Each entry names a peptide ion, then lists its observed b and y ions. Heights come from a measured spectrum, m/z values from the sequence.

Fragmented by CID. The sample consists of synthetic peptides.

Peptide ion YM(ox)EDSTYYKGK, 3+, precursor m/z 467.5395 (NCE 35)
{147.11, 1} <y1>
{166.62, 1} <y3^2>
{204.13, 4} <y2>
{248.15, 5} <y4^2>
{311.11, 16} <b2>
{329.68, 19} <y5^2>
{332.23, 6} <y3>
{380.21, 7} <y6^2>
{481.23, 12} <y8^2>
{495.29, 44} <y4>
{545.76, 100} <y9^2>
{555.18, 13} <b4>
{599.24, 1} <b9^2>
{619.27, 73} <y10^2>
{627.75, 1} <b10^2>
{642.21, 6} <b5>
{658.36, 30} <y5>
{743.26, 8} <b6>
{759.40, 3} <y6>
{846.44, 3} <y7>
{906.32, 2} <b7>
{961.46, 1} <y8>
{1069.38, 1} <b8>
{1090.51, 1} <y9>

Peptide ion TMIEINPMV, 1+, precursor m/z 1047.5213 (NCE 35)
{346.18, 15} <y3>
{460.22, 47} <y4>
{475.22, 15} <b4>
{573.31, 10} <y5>
{588.31, 19} <b5>
{702.35, 100} <y6>
{799.40, 10} <b7>
{815.43, 14} <y7>
{930.44, 37} <b8>
{946.47, 1} <y8>

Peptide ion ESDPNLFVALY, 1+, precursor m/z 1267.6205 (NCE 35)
{543.20, 3} <b5>
{612.34, 1} <y5>
{656.29, 7} <b6>
{725.42, 1} <y6>
{803.36, 15} <b7>
{839.47, 1} <y7>
{902.43, 37} <b8>
{936.52, 7} <y8>
{973.46, 33} <b9>
{1051.55, 3} <y9>
{1086.55, 100} <b10>

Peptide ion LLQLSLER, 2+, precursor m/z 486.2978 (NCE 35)
{175.12, 4} <y1>
{227.18, 29} <b2>
{252.64, 1} <y4^2>
{304.16, 11} <y2>
{355.23, 39} <b3>
{373.21, 39} <y6^2>
{417.25, 15} <y3>
{429.76, 9} <y7^2>
{468.32, 30} <b4>
{504.28, 51} <y4>
{555.35, 8} <b5>
{617.36, 62} <y5>
{668.43, 3} <b6>
{745.42, 100} <y6>
{797.48, 4} <b7>
{858.50, 3} <y7>

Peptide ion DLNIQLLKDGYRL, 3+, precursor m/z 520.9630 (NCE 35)
{226.14, 2} <y3^2>
{229.12, 63} <b2>
{254.65, 1} <y4^2>
{288.20, 2} <y2>
{312.16, 2} <y5^2>
{343.16, 23} <b3>
{376.21, 85} <y6^2>
{451.27, 17} <y3>
{456.25, 27} <b4>
{469.79, 10} <b8^2>
{508.29, 22} <y4>
{527.30, 7} <b9^2>
{553.32, 66} <y9^2>
{555.81, 15} <b10^2>
{584.30, 7} <b5>
{609.86, 100} <y10^2>
{623.31, 74} <y5>
{637.34, 3} <b11^2>
{697.39, 12} <b6>
{715.39, 25} <b12^2>
{723.43, 3} <y12^2>
{751.41, 1} <y6>
{810.47, 32} <b7>
{864.49, 1} <y7>
{938.57, 1} <b8>
{977.58, 1} <y8>
{1053.59, 1} <b9>
{1105.64, 1} <y9>
{1110.62, 1} <b10>

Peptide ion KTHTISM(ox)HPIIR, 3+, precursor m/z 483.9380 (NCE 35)
{175.12, 13} <y1>
{184.11, 3} <b3^2>
{201.15, 6} <y3^2>
{230.15, 9} <b2>
{234.63, 3} <b4^2>
{249.67, 31} <y4^2>
{288.20, 9} <y2>
{291.17, 2} <b5^2>
{318.20, 8} <y5^2>
{367.21, 7} <b3>
{391.72, 10} <y6^2>
{401.29, 24} <y3>
{408.21, 46} <b7^2>
{435.24, 70} <y7^2>
{468.26, 35} <b4>
{491.78, 12} <y8^2>
{498.34, 100} <y4>
{542.30, 35} <y9^2>
{581.34, 10} <b5>
{581.81, 10} <b10^2>
{610.83, 50} <y10^2>
{635.40, 18} <y5>
{638.35, 17} <b11^2>
{661.36, 93} <y11^2>
{668.37, 13} <b6>
{782.43, 3} <y6>
{815.41, 6} <b7>
{869.47, 6} <y7>
{952.47, 8} <b8>
{982.55, 2} <y8>
{1083.60, 5} <y9>

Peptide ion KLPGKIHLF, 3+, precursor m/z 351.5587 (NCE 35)
{166.09, 66} <y1>
{170.12, 1} <b3^2>
{208.62, 1} <y3^2>
{242.19, 13} <b2>
{262.68, 1} <b5^2>
{265.16, 7} <y4^2>
{279.17, 32} <y2>
{319.22, 2} <b6^2>
{329.21, 3} <y5^2>
{357.72, 1} <y6^2>
{387.75, 25} <b7^2>
{396.26, 4} <b4>
{406.24, 100} <y7^2>
{416.23, 4} <y3>
{462.79, 56} <y8^2>
{524.36, 1} <b5>
{529.31, 12} <y4>
{637.44, 1} <b6>
{657.41, 1} <y5>
{714.43, 1} <y6>
{774.50, 1} <b7>
{811.48, 1} <y7>

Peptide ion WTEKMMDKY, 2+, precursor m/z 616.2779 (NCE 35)
{182.08, 7} <y1>
{273.14, 1} <b4^2>
{288.13, 24} <b2>
{310.18, 39} <y2>
{344.15, 3} <y5^2>
{404.18, 1} <b6^2>
{408.19, 4} <y6^2>
{417.18, 11} <b3>
{425.20, 19} <y3>
{523.24, 20} <y8^2>
{525.74, 100} <b8^2>
{545.27, 9} <b4>
{556.24, 22} <y4>
{676.31, 15} <b5>
{687.28, 23} <y5>
{807.35, 27} <b6>
{815.38, 23} <y6>
{922.38, 89} <b7>
{944.42, 50} <y7>
{1045.47, 20} <y8>
{1050.47, 19} <b8>

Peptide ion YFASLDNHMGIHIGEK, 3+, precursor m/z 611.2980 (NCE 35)
{276.16, 1} <y2>
{292.16, 1} <y5^2>
{311.14, 15} <b2>
{333.18, 1} <y3>
{377.22, 1} <y7^2>
{382.18, 4} <b3>
{442.74, 1} <y8^2>
{446.26, 2} <y4>
{469.21, 2} <b4>
{511.27, 2} <y9^2>
{540.23, 2} <b9^2>
{568.29, 8} <y10^2>
{568.75, 8} <b10^2>
{582.29, 1} <b5>
{583.32, 20} <y5>
{625.80, 7} <y11^2>
{682.34, 8} <y12^2>
{696.40, 1} <y6>
{697.32, 2} <b6>
{725.86, 31} <y13^2>
{750.36, 1} <b13^2>
{753.43, 4} <y7>
{761.38, 100} <y14^2>
{778.87, 1} <b14^2>
{811.36, 1} <b7>
{834.91, 17} <y15^2>
{843.39, 2} <b15^2>
{884.47, 1} <y8>
{948.42, 1} <b8>
{1021.52, 1} <y9>
{1079.46, 1} <b9>
{1135.57, 1} <y10>
{1136.48, 1} <b10>
{1249.57, 1} <b11>

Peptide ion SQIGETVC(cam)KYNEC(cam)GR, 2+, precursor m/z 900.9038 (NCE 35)
{329.18, 3} <b3>
{386.20, 2} <b4>
{392.17, 16} <y3>
{502.25, 1} <b9^2>
{515.25, 3} <b5>
{521.21, 9} <y4>
{543.73, 6} <y8^2>
{593.26, 3} <y9^2>
{616.29, 4} <b6>
{635.26, 33} <y5>
{643.78, 11} <y10^2>
{705.32, 1} <b12^2>
{708.31, 8} <y11^2>
{715.36, 7} <b7>
{736.82, 55} <y12^2>
{785.34, 4} <b13^2>
{793.36, 100} <y13^2>
{798.32, 58} <y6>
{813.85, 1} <b14^2>
{857.39, 12} <y14^2>
{875.39, 6} <b8>
{926.41, 30} <y7>
{1003.49, 4} <b9>
{1086.45, 87} <y8>
{1166.55, 12} <b10>
{1185.51, 32} <y9>
{1280.59, 5} <b11>
{1286.56, 43} <y10>
{1409.64, 11} <b12>
{1415.60, 6} <y11>
{1472.63, 26} <y12>
{1569.67, 3} <b13>
{1585.71, 11} <y13>
{1626.69, 1} <b14>

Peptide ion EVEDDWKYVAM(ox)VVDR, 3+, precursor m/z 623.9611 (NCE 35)
{175.12, 1} <y1>
{195.11, 1} <y3^2>
{229.12, 4} <b2>
{244.65, 2} <y4^2>
{290.15, 23} <y2>
{318.16, 23} <y5^2>
{353.68, 29} <y6^2>
{358.16, 2} <b3>
{389.21, 92} <y3>
{403.22, 8} <y7^2>
{473.19, 1} <b4>
{484.75, 5} <y8^2>
{488.28, 73} <y4>
{533.23, 6} <b8^2>
{548.79, 34} <y9^2>
{582.76, 11} <b9^2>
{588.21, 9} <b5>
{618.28, 1} <b10^2>
{635.32, 63} <y5>
{641.83, 45} <y10^2>
{691.80, 10} <b11^2>
{699.35, 22} <y11^2>
{706.36, 100} <y6>
{741.33, 14} <b12^2>
{756.86, 44} <y12^2>
{774.29, 5} <b6>
{790.87, 4} <b13^2>
{805.42, 10} <y7>
{821.38, 73} <y13^2>
{848.38, 5} <b14^2>
{870.92, 4} <y14^2>
{902.39, 2} <b7>
{968.49, 3} <y8>
{1065.45, 4} <b8>
{1096.58, 1} <y9>
{1164.52, 2} <b9>
{1235.56, 1} <b10>
{1382.59, 1} <b11>
{1481.66, 1} <b12>

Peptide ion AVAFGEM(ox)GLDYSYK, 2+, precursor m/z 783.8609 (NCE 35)
{242.15, 7} <b3>
{310.18, 4} <y2>
{389.22, 4} <b4>
{397.21, 14} <y3>
{446.24, 2} <b5>
{560.27, 19} <y4>
{561.24, 4} <y9^2>
{575.28, 5} <b6>
{589.76, 7} <y10^2>
{663.29, 93} <y11^2>
{675.30, 22} <y5>
{698.81, 100} <y12^2>
{722.32, 11} <b7>
{748.34, 4} <y13^2>
{788.38, 1} <y6>
{845.40, 25} <y7>
{892.42, 12} <b9>
{992.44, 19} <y8>
{1007.45, 13} <b10>
{1121.48, 11} <y9>
{1170.51, 17} <b11>
{1178.50, 52} <y10>
{1257.55, 5} <b12>
{1325.57, 48} <y11>
{1396.61, 10} <y12>
{1420.61, 4} <b13>

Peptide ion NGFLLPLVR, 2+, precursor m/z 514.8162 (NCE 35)
{172.07, 2} <b2>
{175.12, 1} <y1>
{242.67, 1} <y4^2>
{274.19, 2} <y2>
{299.21, 1} <y5^2>
{319.14, 70} <b3>
{355.75, 1} <y6^2>
{387.27, 3} <y3>
{429.28, 5} <y7^2>
{432.22, 37} <b4>
{457.79, 2} <y8^2>
{484.32, 75} <y4>
{545.31, 28} <b5>
{597.41, 70} <y5>
{642.36, 1} <b6>
{710.49, 100} <y6>
{755.45, 1} <b7>
{854.51, 3} <b8>
{857.56, 7} <y7>
{914.58, 1} <y8>